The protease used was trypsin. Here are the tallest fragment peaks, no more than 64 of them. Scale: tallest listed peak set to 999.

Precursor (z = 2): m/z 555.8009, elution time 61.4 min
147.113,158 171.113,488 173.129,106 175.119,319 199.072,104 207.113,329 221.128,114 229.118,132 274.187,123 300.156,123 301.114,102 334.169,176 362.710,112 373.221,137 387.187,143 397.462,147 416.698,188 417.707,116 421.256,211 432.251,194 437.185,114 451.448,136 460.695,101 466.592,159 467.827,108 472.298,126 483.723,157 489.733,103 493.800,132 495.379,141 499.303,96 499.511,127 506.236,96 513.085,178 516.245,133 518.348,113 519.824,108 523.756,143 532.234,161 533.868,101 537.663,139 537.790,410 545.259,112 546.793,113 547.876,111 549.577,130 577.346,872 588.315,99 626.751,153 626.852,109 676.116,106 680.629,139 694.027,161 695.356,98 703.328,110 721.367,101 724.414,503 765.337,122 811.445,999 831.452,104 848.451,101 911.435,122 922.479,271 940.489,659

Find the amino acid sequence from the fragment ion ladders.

The precursor sits at m/z 555.8009 with charge 2+, so the neutral mass is 1109.587 Da.

Series: y; read from: C-terminus; start: water plus a proton (19.018):
y1 175.119: +156.101 = R
y2 274.187: +99.068 = V
y3 421.256: +147.069 = F
y ion 577.346: +156.090 = a gap, perhaps R, or G + V
y ion 724.414: +147.068 = F
y ion 811.445: +87.031 = S
y ion 940.489: +129.044 = E
The whole peptide (MH+) lies 170.11 above the last y ion, matching a gap, perhaps A + V, or G + L/I

b-ion series, N-terminus onward, starting at 1.007 (a proton):
b2 171.113: +170.106 = a gap, perhaps A + V, or G + L/I
b3 300.156: +129.043 = E
b4 387.187: +87.031 = S

These singly charged ions give only part of the sequence: [gap 170.106]ESF[gap 156.090]FVR.

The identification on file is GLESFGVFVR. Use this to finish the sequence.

Gap 170.106 -> GL (170.106)
Gap 156.090 -> GV (156.090)
The whole peptide comes to 1109.587 Da, against 1109.587 measured.

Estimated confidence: high
Ion assignments: {"171.113": "b2", "175.119": "y1", "274.187": "y2", "300.156": "b3", "362.710": "y6++", "387.187": "b4", "421.256": "y3", "516.245": "b5-H2O", "546.793": "p-H2O++", "577.346": "y5", "724.414": "y6", "811.445": "y7", "922.479": "y8-H2O", "940.489": "y8"}